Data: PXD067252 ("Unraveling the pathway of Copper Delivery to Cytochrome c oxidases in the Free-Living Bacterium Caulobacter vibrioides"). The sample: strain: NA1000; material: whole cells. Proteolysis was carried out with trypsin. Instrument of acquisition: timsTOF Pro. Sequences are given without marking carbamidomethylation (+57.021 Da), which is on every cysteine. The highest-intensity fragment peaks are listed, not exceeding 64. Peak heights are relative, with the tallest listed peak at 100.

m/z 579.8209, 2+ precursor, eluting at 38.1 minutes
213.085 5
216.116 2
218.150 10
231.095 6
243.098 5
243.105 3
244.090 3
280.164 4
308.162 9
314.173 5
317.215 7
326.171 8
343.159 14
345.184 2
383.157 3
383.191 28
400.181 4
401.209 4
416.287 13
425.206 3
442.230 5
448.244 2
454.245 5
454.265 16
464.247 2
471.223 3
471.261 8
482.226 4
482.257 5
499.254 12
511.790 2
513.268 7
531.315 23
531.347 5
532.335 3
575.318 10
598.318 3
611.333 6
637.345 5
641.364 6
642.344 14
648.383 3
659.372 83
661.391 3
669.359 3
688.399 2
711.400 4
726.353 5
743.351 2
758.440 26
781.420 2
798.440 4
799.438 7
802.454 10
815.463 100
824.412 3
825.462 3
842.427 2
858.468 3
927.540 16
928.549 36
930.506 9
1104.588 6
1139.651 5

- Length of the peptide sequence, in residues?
  Residues: 11.

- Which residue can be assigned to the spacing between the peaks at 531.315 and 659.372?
  Observed difference: 128.057. Matching residue: glutamine (Q). Residue mass: 128.059.

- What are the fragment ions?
  218.150 y2 +AK
317.215 y3 +V
416.287 y4 +V
531.315 y5 +D
659.372 y6 +Q
758.440 y7 +V
815.463 y8 +G
928.549 y9 +L
231.095 b2 +ET
401.209 b4 +LG
743.351 b7 +VQD
842.427 b8 +V
641.364 y6-H2O
642.344 y6-NH3
798.440 y8-NH3
213.085 b2-H2O
326.171 b3-H2O
383.191 b4-H2O
482.257 b5-H2O
824.412 b8-H2O
314.173 internal DVV
343.159 internal VQD
400.181 internal GVQD
442.230 internal VQDV

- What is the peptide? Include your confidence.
  ETLGVQDVVAK - 0.99

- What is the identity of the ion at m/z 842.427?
  m/z 842.427 is labelled b8, which refers to the first 8 residues (ETLGVQDV), charge 1+.

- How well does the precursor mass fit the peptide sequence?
  Calc. m/z 579.8219, error -1.7 ppm.